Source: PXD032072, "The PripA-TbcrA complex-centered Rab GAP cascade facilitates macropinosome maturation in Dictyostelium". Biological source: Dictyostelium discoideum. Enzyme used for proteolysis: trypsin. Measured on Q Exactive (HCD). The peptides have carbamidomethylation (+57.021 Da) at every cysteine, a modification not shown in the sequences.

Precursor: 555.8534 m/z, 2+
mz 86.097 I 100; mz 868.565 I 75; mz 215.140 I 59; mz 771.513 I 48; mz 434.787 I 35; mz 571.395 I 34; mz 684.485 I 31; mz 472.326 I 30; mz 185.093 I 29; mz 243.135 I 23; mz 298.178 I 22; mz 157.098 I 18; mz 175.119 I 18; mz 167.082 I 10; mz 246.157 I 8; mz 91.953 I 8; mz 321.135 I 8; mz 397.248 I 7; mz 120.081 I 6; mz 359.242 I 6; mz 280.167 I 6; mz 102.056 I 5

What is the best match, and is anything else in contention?
1) IEPSLVILAR - 99%

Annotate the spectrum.
86.097 [Imm-L/I], 102.056 [Imm-E], 157.098 [PS-CO internal], 167.082 [PS-H2O internal], 175.119 [y1+], 185.093 [PS internal], 215.140 [a2+], 243.135 [b2+], 246.157 [y2+], 280.167 [PSL-H2O internal], 298.178 [PSL internal], 359.242 [y3+], 397.248 [PSLV internal], 434.787 [y8++], 472.326 [y4+], 571.395 [y5+], 684.485 [y6+], 771.513 [y7+], 868.565 [y8+]

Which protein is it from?
Ubiquitin-ribosomal protein eL40 fusion protein (ubqB, P14794), residues 77 to 86.

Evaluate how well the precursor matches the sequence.
+10.3 ppm, based on a calculated m/z of 555.8477.

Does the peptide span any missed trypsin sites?
There are none.